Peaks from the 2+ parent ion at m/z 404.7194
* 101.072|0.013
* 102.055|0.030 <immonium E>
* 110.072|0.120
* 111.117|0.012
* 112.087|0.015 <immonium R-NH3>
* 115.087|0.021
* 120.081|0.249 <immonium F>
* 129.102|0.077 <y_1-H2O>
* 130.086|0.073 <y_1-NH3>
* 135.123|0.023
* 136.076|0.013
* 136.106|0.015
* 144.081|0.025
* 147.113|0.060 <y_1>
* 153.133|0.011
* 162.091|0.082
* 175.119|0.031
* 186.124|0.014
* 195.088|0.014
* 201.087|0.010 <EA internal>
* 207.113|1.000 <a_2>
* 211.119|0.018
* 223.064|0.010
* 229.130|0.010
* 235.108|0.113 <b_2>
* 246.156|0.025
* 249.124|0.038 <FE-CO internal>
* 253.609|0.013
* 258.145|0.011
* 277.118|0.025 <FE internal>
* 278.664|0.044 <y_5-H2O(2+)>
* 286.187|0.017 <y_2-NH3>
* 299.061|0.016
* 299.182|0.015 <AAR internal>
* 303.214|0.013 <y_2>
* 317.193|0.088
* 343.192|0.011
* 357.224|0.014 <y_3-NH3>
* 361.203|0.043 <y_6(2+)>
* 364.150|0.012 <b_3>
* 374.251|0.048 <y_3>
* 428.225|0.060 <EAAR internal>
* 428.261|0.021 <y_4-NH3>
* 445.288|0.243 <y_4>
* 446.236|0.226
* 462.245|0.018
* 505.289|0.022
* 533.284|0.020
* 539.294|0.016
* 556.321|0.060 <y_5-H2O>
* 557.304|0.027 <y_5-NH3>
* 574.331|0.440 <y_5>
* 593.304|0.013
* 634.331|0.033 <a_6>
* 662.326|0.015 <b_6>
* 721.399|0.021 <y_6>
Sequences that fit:
1. SFEAARK: 99%
Formula: C35H57N11O11
Monoisotopic mass: 807.4239 Da
Precursor error: +0.4 ppm
Intensity explained: 76%
Bonds covered: 6 of 6
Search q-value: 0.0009
Protein: 1-phosphatidylinositol 4,5-bisphosphate phosphodiesterase beta-3 (Plcb3, P51432)
Position in protein: 605-611
Species: Mus musculus

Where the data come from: Sample source (organism): Mus musculus. Sample conditions: treatment: germ-free. enzyme=trypsin. Method used for fragmentation: HCD.